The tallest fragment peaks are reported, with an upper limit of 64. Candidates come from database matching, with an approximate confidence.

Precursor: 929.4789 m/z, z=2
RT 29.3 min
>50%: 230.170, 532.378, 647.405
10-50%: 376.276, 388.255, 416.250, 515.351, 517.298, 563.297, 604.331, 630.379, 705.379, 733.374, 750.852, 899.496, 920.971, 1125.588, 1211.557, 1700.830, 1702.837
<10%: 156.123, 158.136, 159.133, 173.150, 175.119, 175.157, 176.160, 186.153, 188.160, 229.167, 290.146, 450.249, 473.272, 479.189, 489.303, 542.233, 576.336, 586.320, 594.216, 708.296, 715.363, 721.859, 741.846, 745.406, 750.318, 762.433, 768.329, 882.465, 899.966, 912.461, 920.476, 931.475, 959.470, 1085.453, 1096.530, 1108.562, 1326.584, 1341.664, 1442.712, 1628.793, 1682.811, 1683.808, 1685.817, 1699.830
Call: (tmt)-WTSEPEHDDRK(tmt)
P(correct): 99%
Monoisotopic mass: 1856.9423 Da
Precursor error: +0.5 ppm
Share of listed intensity explained: 82%
Backbone bonds with an ion: 9 of 10
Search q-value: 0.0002
Protein: Cytochrome c1, heme protein, mitochondrial (Cyt-c1, Q9VRL0)
Location: 257-267
Order not fixed by the main ion series: P5-E6
Explained peaks: intact tag 230.170, y1 376.276, a1 388.255, b1 416.250, y5++ 450.249, int. PEHD 479.189, a2 489.303, y2-NH3 515.351, b2 517.298, y2 532.378, y7++ 563.297, a3 576.336, b3-H2O 586.320, int. PEHDD 594.216, b3 604.331, y3-NH3 630.379, y3 647.405, a4 705.379, b4-H2O 715.363, y10++ 721.859, b4 733.374, b10++ 741.846, y4-NH3 745.406, int. PEHDDR 750.318, y4 762.433, y5-NH3 882.465, y5 899.496, parent-H2O++ 920.476, parent-NH3++ 920.971, a6 931.475, b6 959.470, b7 1096.530, y7-NH3 1108.562, y7 1125.588, b8 1211.557, b9 1326.584, y9 1341.664, y10 1442.712

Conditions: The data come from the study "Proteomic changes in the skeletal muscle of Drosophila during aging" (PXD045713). Source species: Drosophila melanogaster. Recorded for this sample: run type: fraction series; strain: w1118; material: thorax (skeletal muscle), male; mixed conditions: age 1 week and 8 weeks; fraction: 11. Proteolysis: trypsin. Note that the data were acquired on Orbitrap Fusion with HCD fragmentation.